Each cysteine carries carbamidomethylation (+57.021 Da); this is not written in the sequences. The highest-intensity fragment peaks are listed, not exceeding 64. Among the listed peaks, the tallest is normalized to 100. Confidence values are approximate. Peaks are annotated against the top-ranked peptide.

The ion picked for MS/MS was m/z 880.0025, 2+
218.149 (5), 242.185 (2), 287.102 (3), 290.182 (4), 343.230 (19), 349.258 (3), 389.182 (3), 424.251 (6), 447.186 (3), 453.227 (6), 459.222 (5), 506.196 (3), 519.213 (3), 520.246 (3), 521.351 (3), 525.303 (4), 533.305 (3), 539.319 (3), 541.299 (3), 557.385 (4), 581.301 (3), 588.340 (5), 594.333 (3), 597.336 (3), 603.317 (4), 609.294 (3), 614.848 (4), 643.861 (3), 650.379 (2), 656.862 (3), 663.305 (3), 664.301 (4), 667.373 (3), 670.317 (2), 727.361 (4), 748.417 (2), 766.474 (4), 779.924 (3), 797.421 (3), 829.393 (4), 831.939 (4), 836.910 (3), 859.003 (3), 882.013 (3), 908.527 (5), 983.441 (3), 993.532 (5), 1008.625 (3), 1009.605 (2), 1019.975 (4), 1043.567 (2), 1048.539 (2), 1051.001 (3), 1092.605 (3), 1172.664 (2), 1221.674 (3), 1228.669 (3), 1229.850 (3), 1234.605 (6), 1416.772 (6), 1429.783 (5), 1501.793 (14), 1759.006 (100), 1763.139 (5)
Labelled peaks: 218.15 -> y2, 242.19 -> b2, 343.23 -> b3, 521.35 -> b5-H2O, 588.34 -> y6, 614.85 -> b11²⁺, 650.38 -> b6-NH3, 766.47 -> b7, 993.53 -> y9, 1008.63 -> b9, 1092.61 -> y10, 1228.67 -> b11, 1416.77 -> y13
Peptide: KLTPVQVLEYGEAIAK
Reliability: 0.99
Chemical formula: C81H135N19O24; Precursor error: -1.3 ppm; Intensity explained: 18%; Bonds covered: 8 of 15; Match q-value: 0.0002; Source protein: Sorbin and SH3 domain-containing protein 1 (SORBS1, Q9BX66); Location: 860-875; Residues the ladder does not order: K1-L2, P4-Q6, L8-E9, E12-I14, A15-K16

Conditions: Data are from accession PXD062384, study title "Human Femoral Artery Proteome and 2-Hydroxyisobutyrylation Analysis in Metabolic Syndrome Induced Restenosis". This sample is of Homo sapiens origin. Enzymatic digestion was performed using trypsin. Mass spectrometer: timsTOF Pro. Processing: isotope clusters collapsed and converted to charge 1; other peaks left as measured.